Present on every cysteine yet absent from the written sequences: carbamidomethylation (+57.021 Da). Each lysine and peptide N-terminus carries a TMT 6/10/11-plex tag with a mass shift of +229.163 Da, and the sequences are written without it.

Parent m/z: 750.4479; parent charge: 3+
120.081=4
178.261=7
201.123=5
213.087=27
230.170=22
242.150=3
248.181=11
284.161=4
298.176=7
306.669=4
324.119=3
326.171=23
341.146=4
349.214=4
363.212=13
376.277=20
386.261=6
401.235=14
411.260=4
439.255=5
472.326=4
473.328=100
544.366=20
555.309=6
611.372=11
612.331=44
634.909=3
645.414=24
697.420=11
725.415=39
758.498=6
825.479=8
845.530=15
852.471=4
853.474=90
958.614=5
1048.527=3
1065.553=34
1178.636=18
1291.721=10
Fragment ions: y(1) = 376.277 | y(2) = 473.328 | y(3) = 544.366 | y(4) = 645.414 | y(5) = 758.498 | y(6) = 845.530 | y(7) = 958.614 | b(2) = 401.235 | b(4) = 555.309 | b(5) = 612.331 | b(6) = 725.415 | b(7) = 853.474 | b(9) = 1065.553 | b(10) = 1178.636 | b(11) = 1291.721 | b(9)-NH3 = 1048.527 | a(6) = 697.420 | a(7) = 825.479 | int. IS = 201.123 | int. PD = 213.087 | int. IQ = 242.150 | int. PDL = 326.171 | int. QPD = 341.146 | int. PDLL = 439.255 | tag ion = 230.170
Possible sequences:
* GNPGGIQPDLLISLTAPK (confidence 0.99)
Mods: only the fixed ones
Molecular formula: C96[13C]8H175N23[15N]2O29
Intensity explained: 86%
Bond coverage: 14 of 17
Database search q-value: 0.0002
Observed mass: 2248.322 Da
Order not shown by the fragments: G1-N2, P3-G4, P8-D9

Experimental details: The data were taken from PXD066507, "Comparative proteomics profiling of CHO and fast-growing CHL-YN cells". Derived from Cricetulus griseus. The protease used was trypsin. The mass spectrometer used was Orbitrap Fusion Lumos, with HCD as the fragmentation method.